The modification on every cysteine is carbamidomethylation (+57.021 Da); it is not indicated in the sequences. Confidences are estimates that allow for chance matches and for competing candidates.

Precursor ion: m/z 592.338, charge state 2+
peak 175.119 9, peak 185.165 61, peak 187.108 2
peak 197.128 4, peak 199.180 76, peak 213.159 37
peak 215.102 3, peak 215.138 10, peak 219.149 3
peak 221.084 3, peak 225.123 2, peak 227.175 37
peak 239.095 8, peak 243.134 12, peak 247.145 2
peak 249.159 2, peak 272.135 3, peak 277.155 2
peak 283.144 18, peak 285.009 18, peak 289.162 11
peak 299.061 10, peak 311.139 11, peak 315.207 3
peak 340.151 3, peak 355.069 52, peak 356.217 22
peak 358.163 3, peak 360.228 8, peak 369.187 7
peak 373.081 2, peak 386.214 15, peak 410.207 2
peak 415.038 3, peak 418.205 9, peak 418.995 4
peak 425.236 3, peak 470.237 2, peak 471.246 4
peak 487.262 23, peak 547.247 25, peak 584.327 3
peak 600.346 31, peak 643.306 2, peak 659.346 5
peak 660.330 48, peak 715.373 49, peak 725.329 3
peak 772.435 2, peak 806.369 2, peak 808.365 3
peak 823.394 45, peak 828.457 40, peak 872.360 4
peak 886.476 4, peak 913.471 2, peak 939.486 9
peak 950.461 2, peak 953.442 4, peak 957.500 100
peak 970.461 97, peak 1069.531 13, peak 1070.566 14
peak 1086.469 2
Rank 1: IIEIDITPNR, probability 99%
Matched intensity: 47%; Bonds covered: 8 of 9; Protein: Phenylalanine--tRNA ligase beta subunit (pheT, O67620); Position in protein: 156-165; Residues the ladder does not order: none
Peaks accounted for:
peak 175.119 9 y1, peak 185.165 61 unassigned, peak 187.108 2 unassigned
peak 197.128 4 internal IT-H2O, peak 199.180 76 a2, peak 213.159 37 unassigned
peak 215.102 3 unassigned, peak 215.138 10 internal IT, peak 219.149 3 unassigned
peak 221.084 3 unassigned, peak 225.123 2 internal IE-H2O, peak 227.175 37 b2
peak 239.095 8 unassigned, peak 243.134 12 internal IE, peak 247.145 2 unassigned
peak 249.159 2 unassigned, peak 272.135 3 y2-NH3, peak 277.155 2 unassigned
peak 283.144 18 unassigned, peak 285.009 18 unassigned, peak 289.162 11 y2
peak 299.061 10 unassigned, peak 311.139 11 unassigned, peak 315.207 3 unassigned
peak 340.151 3 internal EID-H2O, peak 355.069 52 unassigned, peak 356.217 22 b3
peak 358.163 3 internal EID, peak 360.228 8 unassigned, peak 369.187 7 y3-NH3
peak 373.081 2 unassigned, peak 386.214 15 y3, peak 410.207 2 unassigned
peak 415.038 3 unassigned, peak 418.205 9 unassigned, peak 418.995 4 unassigned
peak 425.236 3 unassigned, peak 470.237 2 y4-NH3, peak 471.246 4 internal IEID
peak 487.262 23 y4, peak 547.247 25 unassigned, peak 584.327 3 b5
peak 600.346 31 y5, peak 643.306 2 unassigned, peak 659.346 5 unassigned
peak 660.330 48 unassigned, peak 715.373 49 y6, peak 725.329 3 unassigned
peak 772.435 2 unassigned, peak 806.369 2 unassigned, peak 808.365 3 unassigned
peak 823.394 45 unassigned, peak 828.457 40 y7, peak 872.360 4 unassigned
peak 886.476 4 unassigned, peak 913.471 2 unassigned, peak 939.486 9 y8-H2O
peak 950.461 2 unassigned, peak 953.442 4 unassigned, peak 957.500 100 y8
peak 970.461 97 unassigned, peak 1069.531 13 unassigned, peak 1070.566 14 unassigned
peak 1086.469 2 unassigned
Likely co-fragmented peptide: IVFYIEENR/2 at m/z 591.81, with 213.159 b2, 360.228 b3, 418.205 y3, 547.247 y4, 660.330 y5, 823.394 y6, 970.461 y7, 1069.531 y8

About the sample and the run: Organism of origin: Aquifex aeolicus. Recorded for this sample: strain: VF5; material: cells; medium: SME mineral medium with thiosulfate under H2/CO2; time: late exponential phase; extract: total protein extract (5% SDS), S-Trap digestion. The proteins were cleaved with trypsin. Which instrument and fragmentation? Q Exactive and HCD.